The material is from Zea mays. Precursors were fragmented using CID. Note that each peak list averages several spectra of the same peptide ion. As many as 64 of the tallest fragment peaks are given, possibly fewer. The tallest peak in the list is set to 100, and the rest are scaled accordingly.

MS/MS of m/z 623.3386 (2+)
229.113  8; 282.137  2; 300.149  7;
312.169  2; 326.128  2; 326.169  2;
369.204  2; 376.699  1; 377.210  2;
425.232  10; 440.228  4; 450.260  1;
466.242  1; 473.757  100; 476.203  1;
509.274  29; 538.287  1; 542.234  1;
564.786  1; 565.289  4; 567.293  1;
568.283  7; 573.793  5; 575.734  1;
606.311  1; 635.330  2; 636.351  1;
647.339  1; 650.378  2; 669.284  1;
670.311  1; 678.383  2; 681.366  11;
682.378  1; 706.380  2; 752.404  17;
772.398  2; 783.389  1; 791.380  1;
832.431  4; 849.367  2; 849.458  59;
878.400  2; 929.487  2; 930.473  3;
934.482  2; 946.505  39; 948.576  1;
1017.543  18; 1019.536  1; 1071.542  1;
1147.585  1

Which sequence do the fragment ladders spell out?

The precursor ion at m/z 623.3386 carries charge 2+, so its neutral mass is 1244.663 Da.

Reading the y ions from the C-terminus, with water plus a proton (19.018) as the start:
y2 312.169: +293.151 = a gap, perhaps H + R
y3 440.228: +128.059 = Q
y4 568.283: +128.055 = Q
y5 681.366: +113.083 = L/I
y6 752.404: +71.038 = A
y7 849.458: +97.054 = P
y8 946.505: +97.047 = P
y9 1017.543: +71.038 = A
What is left from the last y ion to MH+: 228.13 = a gap, perhaps D + L/I, or E + V

The b series is read from the N-terminus and starts from a proton (1.007):
b2 229.113: +228.106 = a gap, perhaps D + L/I, or E + V, or M + P, or N + N
b3 300.149: +71.036 = A
b 565.289: +265.140 = a gap, perhaps H + K
b 934.482: +369.193 = an unresolved gap
b 1071.542: +137.060 = H
From the last b ion to the whole peptide (MH+, less water): 156.12 = R

From these steps alone: <228.106>APPALQQHR. I and L are not distinguished.

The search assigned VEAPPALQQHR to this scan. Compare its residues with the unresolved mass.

228.106: VE, 228.111 by calculation
Calculated mass 1244.663 Da; observed 1244.663 Da.

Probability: 99%
Fragment annotation: y8 2+ at 473.757 | y7 at 849.458 | y8 at 946.505 | y9 2+ at 509.274 | y9 at 1017.543 | y6 at 752.404 | y5 at 681.366 | y7 2+ at 425.232 | b2 at 229.113 | b3 at 300.149 | y4 at 568.283 | y10 2+ at 573.793 | y7-NH3 at 832.431 | b6 at 565.289 | y3 at 440.228 | y2 at 312.169 | y8-NH3 at 929.487 | b9 at 934.482 | b3-H2O at 282.137 | y5 13C at 682.378 | y10-H2O 2+ at 564.786 | y6 2+ at 376.699 | b10 at 1071.542 | int(PALQQ) at 538.287